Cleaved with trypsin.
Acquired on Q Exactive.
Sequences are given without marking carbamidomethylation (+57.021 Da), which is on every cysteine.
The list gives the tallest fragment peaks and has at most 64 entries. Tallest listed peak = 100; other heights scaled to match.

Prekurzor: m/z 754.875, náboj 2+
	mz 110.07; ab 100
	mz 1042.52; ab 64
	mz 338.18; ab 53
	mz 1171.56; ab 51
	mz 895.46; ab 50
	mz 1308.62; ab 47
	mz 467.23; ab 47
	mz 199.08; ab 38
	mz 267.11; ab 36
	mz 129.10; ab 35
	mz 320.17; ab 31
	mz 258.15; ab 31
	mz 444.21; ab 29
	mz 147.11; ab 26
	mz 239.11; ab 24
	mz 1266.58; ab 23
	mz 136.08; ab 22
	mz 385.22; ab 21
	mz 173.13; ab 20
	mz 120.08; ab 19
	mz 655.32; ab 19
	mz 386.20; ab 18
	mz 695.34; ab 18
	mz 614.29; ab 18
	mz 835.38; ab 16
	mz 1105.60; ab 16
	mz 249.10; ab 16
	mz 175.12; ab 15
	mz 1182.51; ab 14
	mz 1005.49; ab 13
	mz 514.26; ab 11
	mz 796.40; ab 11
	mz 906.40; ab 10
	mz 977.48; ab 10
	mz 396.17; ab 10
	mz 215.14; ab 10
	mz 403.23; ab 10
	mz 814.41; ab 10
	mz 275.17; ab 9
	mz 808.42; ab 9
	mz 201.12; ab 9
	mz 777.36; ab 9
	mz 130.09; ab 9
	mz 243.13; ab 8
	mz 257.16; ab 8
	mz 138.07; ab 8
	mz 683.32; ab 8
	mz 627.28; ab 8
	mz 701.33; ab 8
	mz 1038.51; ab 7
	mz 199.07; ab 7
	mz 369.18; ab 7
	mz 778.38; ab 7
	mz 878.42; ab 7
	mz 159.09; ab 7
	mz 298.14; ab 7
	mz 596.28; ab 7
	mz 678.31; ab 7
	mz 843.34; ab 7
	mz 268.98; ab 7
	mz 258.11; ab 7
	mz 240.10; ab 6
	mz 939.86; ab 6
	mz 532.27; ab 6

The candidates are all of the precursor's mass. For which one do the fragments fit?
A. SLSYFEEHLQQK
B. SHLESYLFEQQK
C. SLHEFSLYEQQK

C (SLHEFSLYEQQK). Matched fragment ions of the b and y series: 5 for A, 9 for B and 17 for C.

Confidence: 99%
Fragment assignments: 147.11 [y1+ +K], 275.17 [y2+ +Q], 403.23 [y3+ +Q], 532.27 [y4+ +E], 695.34 [y5+ +Y], 808.42 [y6+ +L], 895.46 [y7+ +S], 1042.52 [y8+ +F], 1171.56 [y9+ +E], 1308.62 [y10+ +H], 201.12 [b2+ +SL], 338.18 [b3+ +H], 467.23 [b4+ +E], 614.29 [b5+ +F], 701.33 [b6+ +S], 814.41 [b7+ +L], 977.48 [b8+ +Y], 129.10 [y1-H2O+], 130.09 [y1-NH3+], 257.16 [y2-H2O+], 258.15 [y2-NH3+], 385.22 [y3-H2O+], 386.20 [y3-NH3+], 514.26 [y4-H2O+], 678.31 [y5-NH3+], 878.42 [y7-NH3+], 320.17 [b3-H2O+], 596.28 [b5-H2O+], 683.32 [b6-H2O+], 796.40 [b7-H2O+], 173.13 [a2+], 239.11 [HE-CO internal], 240.10 [EQ-H2O internal], 249.10 [HE-H2O internal], 258.11 [EQ internal], 267.11 [HE internal], 110.07 [imm(H)], 120.08 [imm(F)], 136.08 [imm(Y)]